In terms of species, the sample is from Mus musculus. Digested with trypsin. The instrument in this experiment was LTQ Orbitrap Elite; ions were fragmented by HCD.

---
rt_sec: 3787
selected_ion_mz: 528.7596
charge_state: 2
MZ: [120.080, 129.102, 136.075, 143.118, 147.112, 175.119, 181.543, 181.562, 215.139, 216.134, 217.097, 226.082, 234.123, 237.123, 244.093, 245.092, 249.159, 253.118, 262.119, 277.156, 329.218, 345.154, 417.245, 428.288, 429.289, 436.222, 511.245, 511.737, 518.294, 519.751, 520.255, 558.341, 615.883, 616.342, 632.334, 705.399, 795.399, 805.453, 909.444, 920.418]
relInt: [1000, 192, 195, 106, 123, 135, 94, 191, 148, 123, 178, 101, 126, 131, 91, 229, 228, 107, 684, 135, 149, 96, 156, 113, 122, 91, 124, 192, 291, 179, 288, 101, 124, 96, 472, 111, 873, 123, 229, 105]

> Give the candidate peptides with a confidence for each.
1. FNYNTLER - 99%

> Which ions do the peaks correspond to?
175.12	y1
417.25	y3
518.29	y4
632.33	y5
795.40	y6
909.44	y7
262.12	b2
245.09	b2-17
234.12	a2
519.75	p-18^2+
215.14	int(TL)
120.08	immonium F
136.08	immonium Y

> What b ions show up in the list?
b2.

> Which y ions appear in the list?
y1, y3, y4, y5, y6 and y7.

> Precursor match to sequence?
The error is +1.0 ppm, given a calculated m/z of 528.7591.

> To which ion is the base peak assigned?
The signal at m/z 120.080 corresponds to immonium F, namely the immonium ion of phenylalanine.